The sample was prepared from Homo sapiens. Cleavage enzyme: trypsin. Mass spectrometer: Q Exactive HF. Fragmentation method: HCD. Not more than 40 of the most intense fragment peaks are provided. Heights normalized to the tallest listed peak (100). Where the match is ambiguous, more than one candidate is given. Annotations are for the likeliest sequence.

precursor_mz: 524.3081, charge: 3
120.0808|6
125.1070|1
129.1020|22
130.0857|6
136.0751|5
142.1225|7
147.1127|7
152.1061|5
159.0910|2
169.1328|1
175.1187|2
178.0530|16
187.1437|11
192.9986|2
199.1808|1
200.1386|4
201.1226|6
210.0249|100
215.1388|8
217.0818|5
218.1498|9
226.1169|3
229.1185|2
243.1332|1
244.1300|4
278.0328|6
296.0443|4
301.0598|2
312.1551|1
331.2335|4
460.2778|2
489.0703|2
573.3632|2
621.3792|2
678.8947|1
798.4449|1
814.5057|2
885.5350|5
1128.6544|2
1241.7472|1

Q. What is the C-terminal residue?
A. The residue is lysine (K).

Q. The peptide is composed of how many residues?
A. A total of 14 residues.

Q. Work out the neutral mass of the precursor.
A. The calculation (m/z − 1.00728) × 3 returns 1569.902 Da.

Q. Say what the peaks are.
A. 129.1020: y1-H2O, 130.0857: y1-NH3, 147.1127: y1, 187.1437: a2, 200.1386: y2-H2O, 201.1226: y2-NH3, 215.1388: b2, 218.1498: y2, 312.1551: b3-H2O, 331.2335: y3, 460.2778: y4, 573.3632: y5, 621.3792: y11++, 678.8947: y12++, 814.5057: y7, 885.5350: y8, 1128.6544: y10, 1241.7472: y11

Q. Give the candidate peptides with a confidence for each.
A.
  LTDLDKAQLLEIAK: 99%